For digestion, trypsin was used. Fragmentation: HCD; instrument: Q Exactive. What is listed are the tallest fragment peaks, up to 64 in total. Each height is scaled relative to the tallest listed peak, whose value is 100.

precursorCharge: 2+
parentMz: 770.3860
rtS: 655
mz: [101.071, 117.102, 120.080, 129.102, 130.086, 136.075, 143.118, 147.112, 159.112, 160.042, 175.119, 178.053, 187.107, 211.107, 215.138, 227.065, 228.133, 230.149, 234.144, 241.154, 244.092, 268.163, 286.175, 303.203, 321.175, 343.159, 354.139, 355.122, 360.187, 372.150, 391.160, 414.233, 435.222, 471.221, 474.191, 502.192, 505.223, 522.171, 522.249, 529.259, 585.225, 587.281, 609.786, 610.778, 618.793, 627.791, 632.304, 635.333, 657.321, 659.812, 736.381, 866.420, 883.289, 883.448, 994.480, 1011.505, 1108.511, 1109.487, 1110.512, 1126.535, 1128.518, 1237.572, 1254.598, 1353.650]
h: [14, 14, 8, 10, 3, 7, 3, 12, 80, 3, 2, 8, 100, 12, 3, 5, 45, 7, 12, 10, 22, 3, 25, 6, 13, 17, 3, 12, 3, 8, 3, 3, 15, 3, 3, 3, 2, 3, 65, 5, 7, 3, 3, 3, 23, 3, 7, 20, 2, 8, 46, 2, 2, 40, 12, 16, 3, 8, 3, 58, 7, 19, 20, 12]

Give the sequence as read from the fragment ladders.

The precursor at m/z 770.3860 with charge 2+ has a neutral mass of 1538.757 Da.

y-ion series, C-terminus onward, starting at 19.018 (water plus a proton):
y1 147.112: +128.094 = K
y2 234.144: +87.032 = S
y3 321.175: +87.031 = S
y4 435.222: +114.047 = N
y5 522.249: +87.027 = S
y6 635.333: +113.084 = L/I
y7 736.381: +101.048 = T
y8 883.448: +147.067 = F
y9 1011.505: +128.057 = Q
y10 1126.535: +115.030 = D
y11 1254.598: +128.063 = Q
y12 1353.650: +99.052 = V
Last y ion to MH+: 186.11 = maybe S + V; order not shown

Start at 1.007 (a proton) and follow the b series from the N-terminus:
b2 187.107: +186.100 = maybe S + V; order not shown
b3 286.175: +99.068 = V
b4 414.233: +128.058 = Q
b5 529.259: +115.026 = D
b6 657.321: +128.062 = Q

From these steps alone: (186.100 Da)VQDQFTLSNSSK. L = Leu or Ile.

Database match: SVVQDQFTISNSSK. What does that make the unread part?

Gap 186.100 -> SV (186.100)
Whole peptide: calculated 1538.758 Da, measured 1538.757.

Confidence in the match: 99%
Ions assigned: 101.071 [immonium Q], 120.080 [immonium F], 129.102 [y1-H2O], 130.086 [y1-NH3], 147.112 [y1], 159.112 [a2], 187.107 [b2], 215.138 [internal TI], 228.133 [internal VQ], 234.144 [y2], 244.092 [internal QD], 268.163 [b3-H2O], 286.175 [b3], 321.175 [y3], 343.159 [internal VQD], 372.150 [internal QDQ], 391.160 [internal DQF], 414.233 [b4], 435.222 [y4], 471.221 [internal VQDQ], 505.223 [y5-NH3], 522.249 [y5], 529.259 [b5], 618.793 [y11-H2O^2+], 635.333 [y6], 657.321 [b6], 736.381 [y7], 866.420 [y8-NH3], 883.448 [y8], 994.480 [y9-NH3], 1011.505 [y9], 1126.535 [y10], 1237.572 [y11-NH3], 1254.598 [y11], 1353.650 [y12]